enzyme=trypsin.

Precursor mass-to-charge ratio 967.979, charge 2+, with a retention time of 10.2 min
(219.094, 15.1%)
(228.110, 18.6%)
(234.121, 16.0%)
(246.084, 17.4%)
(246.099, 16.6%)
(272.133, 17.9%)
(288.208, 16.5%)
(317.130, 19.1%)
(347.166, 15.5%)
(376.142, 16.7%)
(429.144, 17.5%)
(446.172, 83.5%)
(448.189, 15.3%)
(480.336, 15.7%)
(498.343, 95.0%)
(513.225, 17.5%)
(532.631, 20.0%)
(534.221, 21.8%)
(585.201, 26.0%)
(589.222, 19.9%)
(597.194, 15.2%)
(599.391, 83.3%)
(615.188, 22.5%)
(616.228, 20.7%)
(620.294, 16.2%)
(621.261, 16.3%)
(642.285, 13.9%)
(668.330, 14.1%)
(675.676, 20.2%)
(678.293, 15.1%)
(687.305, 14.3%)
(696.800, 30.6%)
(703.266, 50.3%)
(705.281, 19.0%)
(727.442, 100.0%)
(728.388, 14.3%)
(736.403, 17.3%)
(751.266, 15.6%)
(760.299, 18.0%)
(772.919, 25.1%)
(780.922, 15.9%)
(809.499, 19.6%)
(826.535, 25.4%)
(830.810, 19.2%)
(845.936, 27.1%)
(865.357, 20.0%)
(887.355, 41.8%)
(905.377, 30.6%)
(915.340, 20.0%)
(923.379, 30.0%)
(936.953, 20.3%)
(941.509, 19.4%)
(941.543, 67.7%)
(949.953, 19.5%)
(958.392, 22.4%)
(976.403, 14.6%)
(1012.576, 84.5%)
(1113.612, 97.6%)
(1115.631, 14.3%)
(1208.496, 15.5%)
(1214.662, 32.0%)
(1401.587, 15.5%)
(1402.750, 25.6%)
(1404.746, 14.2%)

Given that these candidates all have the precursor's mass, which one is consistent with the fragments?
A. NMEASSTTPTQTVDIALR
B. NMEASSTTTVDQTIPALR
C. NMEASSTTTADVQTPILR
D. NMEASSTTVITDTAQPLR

Answer: C, NMEASSTTTADVQTPILR.

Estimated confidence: 99%
Fragment assignments:
ion	m/z
y6	727.44
y10	1113.61
y4	498.34
y9	1012.58
b4	446.17
y5	599.39
y8	941.54
b7-H2O	703.27
y11	1214.66
b9-H2O	905.38
b9	923.38
y13	1402.75
y7-NH3	809.50
b4-NH3	429.14
y14-H2O++	736.40
y2	288.21
y15++	780.92
b12	1208.50
b10-H2O	976.40